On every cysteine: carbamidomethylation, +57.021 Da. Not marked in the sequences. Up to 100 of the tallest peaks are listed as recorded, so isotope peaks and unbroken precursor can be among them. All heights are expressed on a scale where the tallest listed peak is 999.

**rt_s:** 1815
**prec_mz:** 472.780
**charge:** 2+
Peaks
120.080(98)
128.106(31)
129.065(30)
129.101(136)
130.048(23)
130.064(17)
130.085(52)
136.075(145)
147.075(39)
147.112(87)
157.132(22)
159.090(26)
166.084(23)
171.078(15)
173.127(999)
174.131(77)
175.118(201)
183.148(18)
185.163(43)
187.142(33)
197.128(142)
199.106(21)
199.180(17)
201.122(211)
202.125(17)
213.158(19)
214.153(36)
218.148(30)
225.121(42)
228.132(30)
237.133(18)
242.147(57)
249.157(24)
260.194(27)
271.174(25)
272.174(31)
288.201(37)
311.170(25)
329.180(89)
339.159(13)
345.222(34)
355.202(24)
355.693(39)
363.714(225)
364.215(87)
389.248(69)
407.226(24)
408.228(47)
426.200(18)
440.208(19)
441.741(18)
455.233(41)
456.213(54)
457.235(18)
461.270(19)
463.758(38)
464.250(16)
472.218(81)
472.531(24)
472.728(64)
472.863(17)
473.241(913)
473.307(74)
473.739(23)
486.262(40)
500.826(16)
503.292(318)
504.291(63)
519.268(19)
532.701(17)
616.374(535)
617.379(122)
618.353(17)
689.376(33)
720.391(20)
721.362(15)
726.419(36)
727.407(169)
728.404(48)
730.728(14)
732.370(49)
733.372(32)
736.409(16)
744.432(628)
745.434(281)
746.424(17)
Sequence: SLQINTLR - high
Elemental formula: C40H73N13O13 | Bonds covered: 6 of 7 | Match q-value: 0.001 | Measured neutral mass: 943.545 Da | Order not fixed by the main ion series: S1-L2
Identified fragments:
173.127: a2+
174.131: a2+ isotope
175.118: y1+
201.122: b2+
202.125: b2+ isotope
214.153: int LQ-CO
228.132: int IN
242.147: int LQ
271.174: y2-NH3+
288.201: y2+
311.170: b3-H2O+
329.180: b3+
363.714: y6-H2O++
364.215: y6-H2O++ isotope
389.248: y3+
457.235: int QINT
486.262: y4-NH3+
503.292: y4+
504.291: y4+ isotope
616.374: y5+
617.379: y5+ isotope
726.419: y6-H2O+
727.407: y6-NH3+
728.404: y6-NH3+ isotope
744.432: y6+
745.434: y6+ isotope

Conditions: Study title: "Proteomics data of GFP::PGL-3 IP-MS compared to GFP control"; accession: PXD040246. This one is from Caenorhabditis elegans. Conditions of this sample: material: embryos; treatment: heat stress (26 °C); extract: GFP-Trap immunoprecipitation. Protease: trypsin. For these measurements the instrument was Orbitrap Exploris 480 and fragmentation was done by HCD.